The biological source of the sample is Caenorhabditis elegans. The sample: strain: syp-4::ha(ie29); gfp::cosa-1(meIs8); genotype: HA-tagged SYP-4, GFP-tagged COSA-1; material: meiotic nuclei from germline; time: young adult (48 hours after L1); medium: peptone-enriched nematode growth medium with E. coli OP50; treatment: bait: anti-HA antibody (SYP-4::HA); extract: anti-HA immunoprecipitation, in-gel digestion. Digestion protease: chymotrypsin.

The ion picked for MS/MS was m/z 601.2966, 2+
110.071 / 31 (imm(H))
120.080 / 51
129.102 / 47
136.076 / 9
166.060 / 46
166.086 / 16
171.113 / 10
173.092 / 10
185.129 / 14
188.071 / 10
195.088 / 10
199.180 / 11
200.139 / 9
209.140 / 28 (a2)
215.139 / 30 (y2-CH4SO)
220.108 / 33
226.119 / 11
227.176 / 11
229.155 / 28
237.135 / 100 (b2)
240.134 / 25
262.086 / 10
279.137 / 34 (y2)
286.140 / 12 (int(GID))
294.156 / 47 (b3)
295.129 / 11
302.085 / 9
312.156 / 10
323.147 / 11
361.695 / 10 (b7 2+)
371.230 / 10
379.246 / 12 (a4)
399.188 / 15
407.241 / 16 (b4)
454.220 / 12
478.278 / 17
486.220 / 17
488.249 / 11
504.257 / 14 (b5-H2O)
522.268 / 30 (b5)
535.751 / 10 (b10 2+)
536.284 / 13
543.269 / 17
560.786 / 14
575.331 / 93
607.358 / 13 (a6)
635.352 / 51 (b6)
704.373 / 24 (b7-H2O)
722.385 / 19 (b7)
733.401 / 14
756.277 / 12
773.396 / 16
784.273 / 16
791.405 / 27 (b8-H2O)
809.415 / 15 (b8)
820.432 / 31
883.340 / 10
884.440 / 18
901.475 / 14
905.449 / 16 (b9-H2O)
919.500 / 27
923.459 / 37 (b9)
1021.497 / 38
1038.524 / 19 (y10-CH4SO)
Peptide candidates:
* VHGIDLSSNM(ox)L: high
Modifications: oxidation on M10; Molecular formula: C50H84N14O18S; Calculated mass: 1200.5809 Da; Mass error: -1.9 ppm; Explained intensity: 42%; Cleavages seen: 9 of 10; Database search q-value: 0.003; From protein: Phosphoethanolamine N-methyltransferase 2 (pmt-2, Q22993); Peptide ends: one end was not made by the enzyme; Order not fixed by the main ion series: V1-H2